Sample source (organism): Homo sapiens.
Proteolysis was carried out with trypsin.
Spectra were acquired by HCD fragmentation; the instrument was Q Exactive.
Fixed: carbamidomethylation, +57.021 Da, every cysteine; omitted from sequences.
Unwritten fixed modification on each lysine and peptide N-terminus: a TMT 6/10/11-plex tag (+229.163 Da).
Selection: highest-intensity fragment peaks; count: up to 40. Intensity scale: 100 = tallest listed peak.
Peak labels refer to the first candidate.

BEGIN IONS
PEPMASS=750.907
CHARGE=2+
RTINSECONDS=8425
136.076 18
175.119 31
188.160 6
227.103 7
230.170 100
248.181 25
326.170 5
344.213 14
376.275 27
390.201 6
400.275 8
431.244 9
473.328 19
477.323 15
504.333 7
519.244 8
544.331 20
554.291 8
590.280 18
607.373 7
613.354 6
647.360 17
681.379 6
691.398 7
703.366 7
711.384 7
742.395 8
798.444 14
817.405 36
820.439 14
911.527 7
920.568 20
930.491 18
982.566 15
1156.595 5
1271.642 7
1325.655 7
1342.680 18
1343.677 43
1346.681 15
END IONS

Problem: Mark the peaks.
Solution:
175.119: y1
798.444: y7
911.527: y8
982.566: y9
390.201: b1
519.244: b2
590.280: b3
703.366: b4
817.405: b5
930.491: b6
1156.595: b8
554.291: y5-NH3
742.395: precursor-NH3++
326.170: int. PEV
230.170: whole tag

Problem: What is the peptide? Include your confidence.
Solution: CEALNLPEVAR (very high)

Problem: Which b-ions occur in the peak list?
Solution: b1, b2, b3, b4, b5, b6 and b8.

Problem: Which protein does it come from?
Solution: UDP-glucose 6-dehydrogenase (UGDH, O60701), residues 288 to 298.

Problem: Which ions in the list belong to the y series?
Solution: y1, y7, y8 and y9.